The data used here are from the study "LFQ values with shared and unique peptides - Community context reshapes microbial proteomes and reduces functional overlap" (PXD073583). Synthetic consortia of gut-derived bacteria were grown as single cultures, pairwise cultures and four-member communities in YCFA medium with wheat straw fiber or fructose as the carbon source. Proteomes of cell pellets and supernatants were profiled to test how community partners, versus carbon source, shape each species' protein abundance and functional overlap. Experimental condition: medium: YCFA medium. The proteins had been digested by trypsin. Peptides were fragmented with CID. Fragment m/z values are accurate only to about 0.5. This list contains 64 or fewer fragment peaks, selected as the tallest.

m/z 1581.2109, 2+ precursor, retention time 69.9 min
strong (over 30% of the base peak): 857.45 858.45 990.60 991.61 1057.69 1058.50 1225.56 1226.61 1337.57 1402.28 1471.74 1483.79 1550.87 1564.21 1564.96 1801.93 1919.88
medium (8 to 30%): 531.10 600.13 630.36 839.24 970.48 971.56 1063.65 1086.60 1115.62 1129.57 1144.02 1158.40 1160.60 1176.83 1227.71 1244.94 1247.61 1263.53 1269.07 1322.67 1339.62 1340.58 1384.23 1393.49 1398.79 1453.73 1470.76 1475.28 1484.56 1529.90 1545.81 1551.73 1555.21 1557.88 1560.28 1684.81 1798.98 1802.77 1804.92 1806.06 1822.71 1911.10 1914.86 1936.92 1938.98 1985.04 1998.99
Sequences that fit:
1) VPYEWSLDGISNTQTMNPASLGHDDEER (90%)
Modifications: none
Molecular formula: C134H201N37O50S
Calculated monoisotopic mass: 3160.4044 Da
Mass error: +0.9 ppm
Explained intensity: 44%
Backbone bonds with an ion: 11 of 27
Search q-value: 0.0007
Protein match: Formate acetyltransferase (SAMN02745229_02783, A0A1M5ZWD1)
Protein positions: 662-689
Protein's organism: Butyrivibrio fibrisolvens
Annotation:
857.45,y7
970.48,y8
990.60,b8
991.61,b8 13C
1057.69,y9
1058.50,y9 13C
1086.60,y20++
1144.02,y21++
1160.60,b10
1225.56,y11
1226.61,y11 13C
1247.61,b11
1322.67,y12-NH3
1337.57,y24++
1339.62,y12
1453.73,y13-NH3
1470.76,y13
1804.92,b16-H2O
1806.06,b16-H2O 13C
1822.71,b16
1914.86,y17
1936.92,b17